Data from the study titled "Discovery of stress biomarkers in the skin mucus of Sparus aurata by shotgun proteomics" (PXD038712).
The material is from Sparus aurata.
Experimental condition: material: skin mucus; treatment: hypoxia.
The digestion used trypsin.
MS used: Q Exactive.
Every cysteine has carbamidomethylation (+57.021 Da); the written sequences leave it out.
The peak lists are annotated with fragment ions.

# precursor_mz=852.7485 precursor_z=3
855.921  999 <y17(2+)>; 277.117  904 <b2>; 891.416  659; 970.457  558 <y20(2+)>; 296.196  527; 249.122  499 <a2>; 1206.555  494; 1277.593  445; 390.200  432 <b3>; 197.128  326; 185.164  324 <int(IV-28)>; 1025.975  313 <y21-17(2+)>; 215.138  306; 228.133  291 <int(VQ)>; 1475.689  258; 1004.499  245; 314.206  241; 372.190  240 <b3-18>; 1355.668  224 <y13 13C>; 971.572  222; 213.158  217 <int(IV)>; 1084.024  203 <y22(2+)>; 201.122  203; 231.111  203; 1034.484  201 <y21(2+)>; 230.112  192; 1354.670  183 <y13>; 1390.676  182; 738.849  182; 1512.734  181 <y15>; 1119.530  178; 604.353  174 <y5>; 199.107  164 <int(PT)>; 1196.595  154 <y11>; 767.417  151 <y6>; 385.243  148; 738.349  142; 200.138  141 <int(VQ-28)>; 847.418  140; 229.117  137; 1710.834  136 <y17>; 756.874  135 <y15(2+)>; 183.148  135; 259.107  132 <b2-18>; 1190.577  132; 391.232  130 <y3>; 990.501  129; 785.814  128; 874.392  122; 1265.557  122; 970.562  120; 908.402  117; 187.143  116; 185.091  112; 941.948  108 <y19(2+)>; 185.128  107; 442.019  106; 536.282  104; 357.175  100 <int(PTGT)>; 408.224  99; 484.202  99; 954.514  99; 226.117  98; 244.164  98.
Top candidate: EFIVQGGDPTGTGTGGESVYGRPFK (0.99)
PTMs: none
Monoisotopic mass: 2555.2292 Da
Error: -2.2 ppm
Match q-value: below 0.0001
Species: Sparus aurata
Measured neutral mass: 2555.224 Da
Residues the ladder does not order: E1-F2, G7-D8, P9-T10, G11-T12, G13-T14, G15-V19, G21-R22, P23-K25
Probable second peptide in the scan: LTVLASDLPEEQFNK/2 at m/z 852.45, with 215.138: b2 | 314.206: b3 | 408.224: y3 | 536.282: y4 | 891.416: y7 | 1004.499: y8 | 1119.530: y9 | 1206.555: y10 | 1277.593: y11 | 1390.676: y12